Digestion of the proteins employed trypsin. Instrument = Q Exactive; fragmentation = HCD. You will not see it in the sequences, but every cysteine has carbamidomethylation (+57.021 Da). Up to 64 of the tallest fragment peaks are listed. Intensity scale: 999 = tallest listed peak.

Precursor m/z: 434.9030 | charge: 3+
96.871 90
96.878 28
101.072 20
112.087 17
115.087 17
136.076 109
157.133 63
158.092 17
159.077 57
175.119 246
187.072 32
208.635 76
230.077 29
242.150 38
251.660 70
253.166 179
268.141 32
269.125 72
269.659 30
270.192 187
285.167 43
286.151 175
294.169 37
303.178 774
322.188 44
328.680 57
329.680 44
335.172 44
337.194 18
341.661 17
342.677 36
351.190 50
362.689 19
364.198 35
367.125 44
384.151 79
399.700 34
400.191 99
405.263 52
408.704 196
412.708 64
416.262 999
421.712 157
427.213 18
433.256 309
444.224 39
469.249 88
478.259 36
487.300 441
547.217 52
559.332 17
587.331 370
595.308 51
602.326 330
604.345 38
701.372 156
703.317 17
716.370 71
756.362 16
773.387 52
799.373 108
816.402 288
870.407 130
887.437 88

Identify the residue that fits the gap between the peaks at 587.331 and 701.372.
Between the peaks lies a gap of 114.041, matching asparagine (N), for which the residue mass is 114.043.

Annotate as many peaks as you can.
175.119 is y1; 303.178 is y2; 416.262 is y3; 208.635 is y3^2; 487.300 is y4; 602.326 is y5; 716.370 is y6; 773.387 is y7; 595.308 is y10^2; 270.192 is b2; 433.256 is b3; 587.331 is b5; 294.169 is b5^2; 701.372 is b6; 351.190 is b6^2; 816.402 is b7; 408.704 is b7^2; 887.437 is b8; 444.224 is b8^2; 158.092 is y1-NH3; 286.151 is y2-NH3; 756.362 is y7-NH3; 427.213 is y8-NH3^2; 253.166 is b2-NH3; 285.167 is b5-H2O^2; 342.677 is b6-NH3^2; 799.373 is b7-NH3; 399.700 is b7-H2O^2; 400.191 is b7-NH3^2; 870.407 is b8-NH3; 405.263 is a3; 559.332 is a5; 159.077 is int DA-CO; 187.072 is int DA; 230.077 is int ND; 242.150 is int IQ; 269.125 is int PGN; 384.151 is int PGND; 101.072 is immonium Q; 112.087 is immonium R-NH3; 136.076 is immonium Y

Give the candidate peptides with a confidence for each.
#1 LRYPGNDAIQR	confident